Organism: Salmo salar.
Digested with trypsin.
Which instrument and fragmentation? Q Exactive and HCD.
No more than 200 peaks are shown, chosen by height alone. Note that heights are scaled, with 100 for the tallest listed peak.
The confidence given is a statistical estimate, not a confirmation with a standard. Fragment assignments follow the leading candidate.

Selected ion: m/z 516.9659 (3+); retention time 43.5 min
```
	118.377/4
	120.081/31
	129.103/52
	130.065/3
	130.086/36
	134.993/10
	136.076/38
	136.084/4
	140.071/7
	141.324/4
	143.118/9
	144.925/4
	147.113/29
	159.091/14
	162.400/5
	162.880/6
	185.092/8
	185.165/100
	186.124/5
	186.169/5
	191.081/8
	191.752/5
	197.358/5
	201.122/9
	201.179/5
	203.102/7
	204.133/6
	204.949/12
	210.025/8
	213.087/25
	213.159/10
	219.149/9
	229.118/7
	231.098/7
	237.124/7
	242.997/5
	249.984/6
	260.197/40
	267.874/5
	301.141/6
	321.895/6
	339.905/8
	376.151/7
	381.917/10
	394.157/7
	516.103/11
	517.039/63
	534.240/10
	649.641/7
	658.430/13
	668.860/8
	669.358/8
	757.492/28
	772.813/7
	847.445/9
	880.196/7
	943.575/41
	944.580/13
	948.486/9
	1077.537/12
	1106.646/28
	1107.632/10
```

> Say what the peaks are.
185.165  a2
129.103  y1-H2O
943.575  y7
260.197  y2
136.076  imm(Y)
130.086  y1-NH3
147.113  y1
1106.646  y8
757.492  y6
213.087  internal ET-H2O
159.091  imm(W)
944.580  y7 isotope
658.430  y5
213.159  b2
201.122  internal VE-CO
668.860  y10^2+
669.358  y10^2+ isotope
203.102  internal ET-CO
231.098  internal ET
229.118  internal VE
186.169  a2 isotope

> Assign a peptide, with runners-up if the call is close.
LVETYWVRLELK, confident

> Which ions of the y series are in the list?
y1, y2, y5, y6, y7, y8 and y10.

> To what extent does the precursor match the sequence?
The m/z should be 516.9643 in theory, so the error is +3.0 ppm.

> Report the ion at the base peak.
The peak at m/z 185.165 is a2: the first 2 residues (LV), charge 1+, minus CO.